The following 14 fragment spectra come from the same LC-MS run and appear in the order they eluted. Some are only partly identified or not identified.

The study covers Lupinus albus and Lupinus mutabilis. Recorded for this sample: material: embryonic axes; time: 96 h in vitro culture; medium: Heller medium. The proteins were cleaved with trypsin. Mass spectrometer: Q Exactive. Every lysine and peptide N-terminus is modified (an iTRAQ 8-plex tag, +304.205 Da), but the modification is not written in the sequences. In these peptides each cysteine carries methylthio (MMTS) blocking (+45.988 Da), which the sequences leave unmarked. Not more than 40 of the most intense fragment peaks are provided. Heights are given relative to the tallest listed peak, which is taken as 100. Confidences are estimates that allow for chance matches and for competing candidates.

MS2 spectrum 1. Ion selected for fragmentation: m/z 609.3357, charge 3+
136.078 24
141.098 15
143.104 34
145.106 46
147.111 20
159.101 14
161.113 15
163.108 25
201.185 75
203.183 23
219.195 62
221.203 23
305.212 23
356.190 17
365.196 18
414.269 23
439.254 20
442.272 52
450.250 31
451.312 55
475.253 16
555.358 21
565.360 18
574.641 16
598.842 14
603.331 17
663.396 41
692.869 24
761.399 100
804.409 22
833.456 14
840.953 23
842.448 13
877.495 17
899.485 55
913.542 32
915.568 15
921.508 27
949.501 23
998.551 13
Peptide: unknown

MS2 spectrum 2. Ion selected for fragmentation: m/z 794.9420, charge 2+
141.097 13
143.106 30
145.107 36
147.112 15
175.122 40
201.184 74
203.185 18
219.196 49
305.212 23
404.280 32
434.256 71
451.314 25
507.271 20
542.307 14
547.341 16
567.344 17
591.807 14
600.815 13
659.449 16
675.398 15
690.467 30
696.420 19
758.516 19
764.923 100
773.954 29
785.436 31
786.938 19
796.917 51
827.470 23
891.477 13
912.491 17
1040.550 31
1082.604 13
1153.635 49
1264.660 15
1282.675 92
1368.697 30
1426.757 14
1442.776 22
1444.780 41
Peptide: EIQSEHATVIR as its M+2 isotope
Chance of being right: 0.99
Bond coverage: 6 of 10
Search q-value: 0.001
Ion assignments: y1 at 175.122, whole tag at 305.212, b1 at 434.256, b2 at 547.341, b8-H2O²⁺ at 591.807, b8²⁺ at 600.815, b3 at 675.398, y6 at 696.420, precursor-NH3²⁺ at 785.436, b5 at 891.477, y8 at 912.491, y9 at 1040.550, y10 at 1153.635

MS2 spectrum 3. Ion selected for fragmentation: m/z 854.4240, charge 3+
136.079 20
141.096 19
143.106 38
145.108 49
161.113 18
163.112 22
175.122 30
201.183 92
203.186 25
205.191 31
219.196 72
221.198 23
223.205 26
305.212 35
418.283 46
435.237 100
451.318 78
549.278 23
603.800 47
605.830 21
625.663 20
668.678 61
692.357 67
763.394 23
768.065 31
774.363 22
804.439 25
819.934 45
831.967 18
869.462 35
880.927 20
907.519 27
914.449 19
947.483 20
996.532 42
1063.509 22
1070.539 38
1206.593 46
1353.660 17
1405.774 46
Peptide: RDDSVVDDFHGVNIHDPYR as its M+1 isotope
Chance of being right: 0.90
Bond coverage: 8 of 18
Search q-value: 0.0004
Source protein: Prolyl endopeptidase (LLUT_LOCUS29758, A0AAV1Y4T4)
Location: 88-106
Ion assignments: y1 at 175.122, whole tag at 305.212, y3 at 435.237, b8²⁺ at 603.800, b11²⁺ at 774.363, b13²⁺ at 880.927, y7 at 914.449, b16²⁺ at 1063.509, y9 at 1070.539, b8 at 1206.593, b9 at 1353.660

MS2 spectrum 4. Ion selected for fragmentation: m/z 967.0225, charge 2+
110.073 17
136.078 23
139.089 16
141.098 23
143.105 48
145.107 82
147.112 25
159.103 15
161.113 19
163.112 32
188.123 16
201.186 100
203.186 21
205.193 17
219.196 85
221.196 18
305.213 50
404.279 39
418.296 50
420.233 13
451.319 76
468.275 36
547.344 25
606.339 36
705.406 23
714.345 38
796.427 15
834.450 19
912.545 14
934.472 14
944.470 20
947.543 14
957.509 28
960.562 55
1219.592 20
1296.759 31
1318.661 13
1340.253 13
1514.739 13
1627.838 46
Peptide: IEWNQDEVYK as its M+1 isotope
Chance of being right: 0.99
Bond coverage: 6 of 9
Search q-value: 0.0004
Ion assignments: Y immonium at 136.078, whole tag at 305.213, b1 at 418.296, y1 at 451.319, b2 at 547.344, y5 at 957.509, b7 at 1219.592, b8 at 1318.661, y9 at 1514.739

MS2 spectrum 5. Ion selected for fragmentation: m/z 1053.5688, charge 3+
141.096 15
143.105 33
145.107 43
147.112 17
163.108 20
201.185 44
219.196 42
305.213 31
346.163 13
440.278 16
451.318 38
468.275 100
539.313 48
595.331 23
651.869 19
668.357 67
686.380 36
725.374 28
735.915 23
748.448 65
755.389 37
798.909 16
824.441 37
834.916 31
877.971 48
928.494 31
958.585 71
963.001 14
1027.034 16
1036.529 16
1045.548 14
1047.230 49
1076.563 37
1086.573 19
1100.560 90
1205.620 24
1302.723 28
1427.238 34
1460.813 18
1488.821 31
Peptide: RDGSQLDLLSVHETSQEPLPEAK as its M+1 isotope
Chance of being right: 0.80
Other contenders: RDGSQLDLLSVHETSQ[Deamidated]EPLPEAK (prob. 0.10)
Ion assignments (top candidate): whole tag at 305.213, y1 at 451.318, b8²⁺ at 595.331, b9²⁺ at 651.869, b10-H2O²⁺ at 686.380, b11-H2O²⁺ at 735.915, y4 at 748.448, b13²⁺ at 877.971, b14²⁺ at 928.494, y6 at 958.585, b15-H2O²⁺ at 963.001, b16-H2O²⁺ at 1027.034, precursor-H2O³⁺ at 1047.230, b7 at 1076.563, b17²⁺ at 1100.560, b19²⁺ at 1205.620, b9 at 1302.723, b11 at 1488.821

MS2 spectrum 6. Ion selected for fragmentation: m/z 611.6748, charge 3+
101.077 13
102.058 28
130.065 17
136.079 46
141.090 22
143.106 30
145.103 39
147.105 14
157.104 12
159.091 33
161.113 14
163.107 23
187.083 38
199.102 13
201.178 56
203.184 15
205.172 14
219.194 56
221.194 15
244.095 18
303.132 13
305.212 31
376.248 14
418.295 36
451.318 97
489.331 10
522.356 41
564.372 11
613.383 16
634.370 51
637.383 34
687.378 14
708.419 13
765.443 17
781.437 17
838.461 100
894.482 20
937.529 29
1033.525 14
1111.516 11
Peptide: LTDFGVQ[Deamidated]GADAK as its M+2 isotope
Chance of being right: 0.90
Bond coverage: 10 of 11
Ion assignments: internal-GAD at 244.095, whole tag at 305.212, b1 at 418.295, y1 at 451.318, y2 at 522.356, b3 at 634.370, y3 at 637.383, y4 at 708.419, y5 at 765.443, b4 at 781.437, b5 at 838.461, y6 at 894.482, b6 at 937.529

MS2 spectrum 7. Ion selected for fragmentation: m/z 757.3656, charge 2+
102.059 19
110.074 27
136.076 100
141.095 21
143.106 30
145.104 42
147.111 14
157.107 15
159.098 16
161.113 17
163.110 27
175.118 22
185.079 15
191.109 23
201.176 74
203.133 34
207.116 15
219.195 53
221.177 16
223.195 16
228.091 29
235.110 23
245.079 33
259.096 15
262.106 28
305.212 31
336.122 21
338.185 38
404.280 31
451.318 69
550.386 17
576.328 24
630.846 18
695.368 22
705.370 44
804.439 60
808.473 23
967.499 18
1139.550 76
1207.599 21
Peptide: VGDEVYGDINE
Chance of being right: 0.99
Bond coverage: 7 of 10
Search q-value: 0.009
Ion assignments: Y immonium at 136.076, y2-NH3 at 245.079, y2 at 262.106, whole tag at 305.212, b1 at 404.280, b3 at 576.328, b4 at 705.370, b5 at 804.439, b6 at 967.499, b8 at 1139.550

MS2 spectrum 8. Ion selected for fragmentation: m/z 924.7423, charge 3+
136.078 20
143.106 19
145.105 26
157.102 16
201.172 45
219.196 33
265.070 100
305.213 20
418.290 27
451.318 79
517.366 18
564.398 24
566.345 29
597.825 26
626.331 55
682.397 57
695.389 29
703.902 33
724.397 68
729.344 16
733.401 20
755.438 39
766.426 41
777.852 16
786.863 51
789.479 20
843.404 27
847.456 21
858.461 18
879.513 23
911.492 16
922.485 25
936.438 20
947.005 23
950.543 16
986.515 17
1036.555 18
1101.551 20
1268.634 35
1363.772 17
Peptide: SHSEIQDEGGDNIGEVTSGGFSPC
Chance of being right: 0.60
Other contenders: other (prob. 0.40)
Ion assignments: y2 at 265.070, whole tag at 305.213, b5 at 858.461, b6 at 986.515, b7 at 1101.551

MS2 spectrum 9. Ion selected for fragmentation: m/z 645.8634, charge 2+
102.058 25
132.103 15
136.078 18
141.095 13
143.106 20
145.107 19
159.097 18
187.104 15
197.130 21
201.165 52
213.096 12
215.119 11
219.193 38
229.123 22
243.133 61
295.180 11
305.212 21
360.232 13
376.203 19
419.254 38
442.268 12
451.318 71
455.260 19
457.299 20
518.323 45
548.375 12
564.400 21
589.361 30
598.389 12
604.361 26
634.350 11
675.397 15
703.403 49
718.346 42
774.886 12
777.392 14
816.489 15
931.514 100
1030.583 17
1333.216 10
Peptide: NVANLDVEL
Chance of being right: 0.99
Bond coverage: 8 of 8
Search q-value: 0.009
Ion assignments: y1 at 132.103, y2-H2O at 243.133, whole tag at 305.212, b1 at 419.254, b2 at 518.323, b3 at 589.361, b4 at 703.403, b5 at 816.489, b6 at 931.514, b7 at 1030.583

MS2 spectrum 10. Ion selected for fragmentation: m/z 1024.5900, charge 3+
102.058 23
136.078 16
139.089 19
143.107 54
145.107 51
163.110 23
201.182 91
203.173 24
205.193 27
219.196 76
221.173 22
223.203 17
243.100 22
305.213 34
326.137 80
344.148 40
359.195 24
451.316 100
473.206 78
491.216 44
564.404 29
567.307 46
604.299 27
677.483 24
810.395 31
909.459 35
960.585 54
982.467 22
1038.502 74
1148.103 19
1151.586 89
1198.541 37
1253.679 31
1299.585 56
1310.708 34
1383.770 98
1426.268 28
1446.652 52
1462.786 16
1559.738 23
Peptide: FDENVEIPEIKEDQVLIK as its M+1 isotope
Chance of being right: 0.99
Bond coverage: 9 of 17
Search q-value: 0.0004
Source protein: Enoyl reductase (ER) domain-containing protein (LLUT_LOCUS19, A0AAV1VPP2)
Location: 25-42
Ion assignments: whole tag at 305.213, y1 at 451.316, y2 at 564.404, b2 at 567.307, y3 at 677.483, b4 at 810.395, b5 at 909.459, y11²⁺ at 960.585, b6 at 1038.502, b14²⁺ at 1148.103, b7 at 1151.586, b17²⁺ at 1310.708

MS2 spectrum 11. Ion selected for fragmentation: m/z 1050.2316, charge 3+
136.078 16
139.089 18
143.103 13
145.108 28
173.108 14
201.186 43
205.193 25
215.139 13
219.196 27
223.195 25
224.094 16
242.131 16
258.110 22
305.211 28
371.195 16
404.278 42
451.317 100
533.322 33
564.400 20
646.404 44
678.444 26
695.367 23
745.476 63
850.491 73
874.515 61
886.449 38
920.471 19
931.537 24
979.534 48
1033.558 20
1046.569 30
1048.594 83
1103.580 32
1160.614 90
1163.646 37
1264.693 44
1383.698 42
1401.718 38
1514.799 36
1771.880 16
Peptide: VEVVEGN[Deamidated]GGPGTIQQ[Deamidated]ITIAEGDNIK
Chance of being right: 0.65
Other contenders: VEVVEGN[Deamidated]GGPGTIQ[Deamidated]QITIAEGDNIK (prob. 0.25)
Source protein: Putative START-like domain, Bet v I type allergen (Lalb_Chr18g0059051, A0A6A4NRV5)
Location: 42-66
Ion assignments (top candidate): internal-TI at 215.139, whole tag at 305.211, b1 at 404.278, y1 at 451.317, b2 at 533.322, y2 at 564.400, y3 at 678.444, y5 at 850.491, y6 at 979.534, y8 at 1163.646, y9 at 1264.693, b12-H2O at 1383.698, b12 at 1401.718, b13 at 1514.799, b15 at 1771.880

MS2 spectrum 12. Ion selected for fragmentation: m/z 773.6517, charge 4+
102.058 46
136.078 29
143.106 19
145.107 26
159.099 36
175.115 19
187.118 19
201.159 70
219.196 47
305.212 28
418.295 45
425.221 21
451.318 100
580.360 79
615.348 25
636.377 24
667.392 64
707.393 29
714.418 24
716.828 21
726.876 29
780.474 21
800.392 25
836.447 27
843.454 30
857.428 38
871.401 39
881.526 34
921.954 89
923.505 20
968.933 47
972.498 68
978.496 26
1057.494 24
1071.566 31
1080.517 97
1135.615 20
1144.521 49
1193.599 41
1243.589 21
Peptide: GEWDRVEIYFNEIPDETIEK as its M+1 isotope
Chance of being right: 0.90
Bond coverage: 6 of 19
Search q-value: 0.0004
Source protein: Putative inosine triphosphate pyrophosphatase (Lalb_Chr22g0354731, A0A6A4NG13)
Location: 161-180
Ion assignments: Y immonium at 136.078, whole tag at 305.212, y1 at 451.318, y2 at 580.360, b9²⁺ at 726.876, b11²⁺ at 857.428, b12²⁺ at 921.954, b13²⁺ at 978.496, y7 at 1135.615

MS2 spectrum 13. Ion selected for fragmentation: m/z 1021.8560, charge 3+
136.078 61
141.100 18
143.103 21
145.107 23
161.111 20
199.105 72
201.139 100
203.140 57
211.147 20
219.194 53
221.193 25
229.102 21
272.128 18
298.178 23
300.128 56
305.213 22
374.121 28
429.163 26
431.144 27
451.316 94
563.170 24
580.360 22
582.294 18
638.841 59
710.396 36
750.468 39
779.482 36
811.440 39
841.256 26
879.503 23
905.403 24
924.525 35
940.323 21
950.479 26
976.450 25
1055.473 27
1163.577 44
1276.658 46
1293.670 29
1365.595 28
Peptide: SLGN[Deamidated]TGDVNLYAQMIDDAEGLEK as its M+1 isotope
Chance of being right: 0.90
Bond coverage: 8 of 22
Ion assignments: Y immonium at 136.078, whole tag at 305.213, y1 at 451.316, y2 at 580.360, y8-NH3²⁺ at 582.294, y9-NH3²⁺ at 638.841, y4 at 750.468, y5 at 879.503, b7 at 950.479, b9 at 1163.577, b10 at 1276.658, y9 at 1293.670

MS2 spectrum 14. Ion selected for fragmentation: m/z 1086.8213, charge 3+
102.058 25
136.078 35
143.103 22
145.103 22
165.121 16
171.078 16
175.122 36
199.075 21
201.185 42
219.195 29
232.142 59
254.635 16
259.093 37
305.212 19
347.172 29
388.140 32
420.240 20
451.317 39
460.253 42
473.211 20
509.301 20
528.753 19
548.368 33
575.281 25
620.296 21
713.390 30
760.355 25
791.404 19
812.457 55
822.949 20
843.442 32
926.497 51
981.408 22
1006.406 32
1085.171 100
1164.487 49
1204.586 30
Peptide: GFGFVNFNSDESASTAQTAM[Oxidation]DGQDLN[Deamidated]GR as its M+1 isotope
Chance of being right: 0.40
Other contenders: GFGFVNFN[Deamidated]SDESASTAQTAM[Oxidation]DGQDLN[Deamidated]GR (prob. 0.30); GFGFVNFNSDESASTAQ[Deamidated]TAM[Oxidation]DGQDLN[Deamidated]GR (prob. 0.15); other (prob. 0.15)
Ion assignments (top candidate): y1 at 175.122, y2 at 232.142, whole tag at 305.212, y3 at 347.172, y4 at 460.253, b2 at 509.301, y5 at 575.281, b4 at 713.390, y7 at 760.355, b5 at 812.457, b6 at 926.497